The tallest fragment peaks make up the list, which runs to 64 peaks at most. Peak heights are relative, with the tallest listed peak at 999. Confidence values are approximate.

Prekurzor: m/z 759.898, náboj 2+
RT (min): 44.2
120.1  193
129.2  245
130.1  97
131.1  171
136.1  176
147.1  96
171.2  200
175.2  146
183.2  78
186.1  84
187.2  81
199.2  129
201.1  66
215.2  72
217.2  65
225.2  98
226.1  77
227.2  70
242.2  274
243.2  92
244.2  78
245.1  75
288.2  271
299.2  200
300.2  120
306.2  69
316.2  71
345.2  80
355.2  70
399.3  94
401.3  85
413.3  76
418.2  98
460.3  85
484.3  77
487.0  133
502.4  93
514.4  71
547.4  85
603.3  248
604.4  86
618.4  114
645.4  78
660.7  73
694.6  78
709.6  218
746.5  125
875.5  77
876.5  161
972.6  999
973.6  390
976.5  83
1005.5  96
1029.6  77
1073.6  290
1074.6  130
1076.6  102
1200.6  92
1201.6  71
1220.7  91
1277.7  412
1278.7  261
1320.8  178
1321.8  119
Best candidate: LQGFTPEQASALTR (0.99)
Mods: none; Formula: C66H107N19O22; Theoretical neutral mass: 1517.7838 Da; Share of listed intensity explained: 47%; Bond coverage: 9 of 13; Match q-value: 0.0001; Source protein: Dynein heavy chain, cytoplasmic (A0A913YV47); Location: 3919-3932; Stretches of unproven order: L1-Q2, A9-S10, A11-T13
Fragment ions: imm F at 120.1, y1 at 175.2, b2-NH3 at 225.2, b2 at 242.2, b3 at 299.2, a4 at 418.2, y4 at 460.3, y9^2+ at 487.0, y5 or b5 at 547.4, y6 at 618.4, y13-H2O^2+ at 694.6, y7 at 746.5, y8 at 875.5, y9 at 972.6, y9 isotope at 973.6, y10 at 1073.6, y10 isotope at 1074.6, y11 at 1220.7, y12 at 1277.7, y12 isotope at 1278.7

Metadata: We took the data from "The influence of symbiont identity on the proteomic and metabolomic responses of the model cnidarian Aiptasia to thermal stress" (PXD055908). Sample organism: Exaiptasia diaphana. Host fraction separated from symbionts by centrifugation, freeze-dried; proteins from metabolite-extraction pellet by filter-aided prep (SDC, reduction, alkylation, trypsin), C18 desalting; nanoLC C18 gradient, Orbitrap Fusion Lumos DDA top-20 HCD, ion-trap MS2. Sample details: material: host tissue fraction (symbionts removed). For digestion, trypsin was used. Instrument: Orbitrap Fusion Lumos (fragmentation by HCD). Fragments were measured at unit resolution, so match them within 0.5 m/z.